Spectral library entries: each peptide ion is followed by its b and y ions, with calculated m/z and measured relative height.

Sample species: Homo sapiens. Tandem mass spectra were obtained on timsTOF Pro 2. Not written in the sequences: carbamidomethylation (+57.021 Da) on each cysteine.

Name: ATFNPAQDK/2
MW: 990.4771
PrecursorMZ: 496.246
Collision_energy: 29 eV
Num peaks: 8
262.140 9 y2
390.198 26 y3
461.235 32 y4
558.288 100 y5
672.331 34 y6
730.352 10 b7
819.400 16 y7
920.447 5 y8

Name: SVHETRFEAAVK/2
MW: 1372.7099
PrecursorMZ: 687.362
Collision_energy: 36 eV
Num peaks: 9
317.218 79 y3
324.167 29 b3
453.209 60 b4
921.515 46 y8
986.469 23 b8
1050.558 62 y9
1057.506 33 b9
1128.543 21 b10
1227.612 100 b11

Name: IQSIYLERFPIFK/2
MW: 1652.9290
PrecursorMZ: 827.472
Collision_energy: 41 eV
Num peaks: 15
242.150 25 b2
294.181 42 y2
329.182 31 b3
442.266 42 b4
504.318 100 y4
807.488 31 y6
936.530 34 y7
1003.557 17 b8
1049.614 17 y8
1150.625 28 b9
1212.678 20 y9
1325.762 19 y10
1360.762 8 b11
1412.794 20 y11
1507.831 25 b12